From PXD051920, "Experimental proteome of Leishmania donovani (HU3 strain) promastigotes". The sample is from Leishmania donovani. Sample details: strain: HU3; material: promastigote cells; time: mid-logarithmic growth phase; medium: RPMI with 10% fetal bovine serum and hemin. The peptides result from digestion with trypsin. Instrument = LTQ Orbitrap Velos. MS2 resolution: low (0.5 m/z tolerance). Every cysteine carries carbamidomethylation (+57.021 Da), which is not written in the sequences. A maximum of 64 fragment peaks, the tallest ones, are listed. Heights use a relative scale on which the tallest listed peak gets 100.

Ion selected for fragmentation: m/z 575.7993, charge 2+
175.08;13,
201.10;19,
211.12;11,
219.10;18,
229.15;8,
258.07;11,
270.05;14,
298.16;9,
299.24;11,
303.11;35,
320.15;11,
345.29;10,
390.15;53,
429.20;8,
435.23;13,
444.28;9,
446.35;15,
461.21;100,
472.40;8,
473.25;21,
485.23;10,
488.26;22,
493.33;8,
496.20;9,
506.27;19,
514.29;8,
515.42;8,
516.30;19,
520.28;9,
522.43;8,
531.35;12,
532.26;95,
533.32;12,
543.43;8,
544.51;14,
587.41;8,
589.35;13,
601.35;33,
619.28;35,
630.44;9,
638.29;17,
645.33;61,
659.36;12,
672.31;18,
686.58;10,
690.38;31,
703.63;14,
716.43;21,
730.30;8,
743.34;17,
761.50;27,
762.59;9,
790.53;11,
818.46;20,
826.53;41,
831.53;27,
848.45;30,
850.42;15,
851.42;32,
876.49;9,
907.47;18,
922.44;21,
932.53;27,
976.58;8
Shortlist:
1. AFTDALAASGAR, very strong, 99%
PTMs: none | Matched intensity: 61% | Backbone bonds with an ion: 9 of 11
Annotation: 175.08 [y1]; 303.11 [y3]; 390.15 [y4]; 461.21 [y5]; 532.26 [y6]; 645.33 [y7]; 716.43 [y8]; 831.53 [y9]; 932.53 [y10]; 219.10 [b2]; 320.15 [b3]; 435.23 [b4]; 506.27 [b5]; 619.28 [b6]; 690.38 [b7]; 761.50 [b8]; 848.45 [b9]; 976.58 [b11]; 229.15 [y2-17]; 514.29 [y6-18]; 201.10 [b2-18]; 488.26 [b5-18]; 601.35 [b6-18]; 672.31 [b7-18]; 743.34 [b8-18]; 533.32 [y6+i]; 762.59 [b8+i]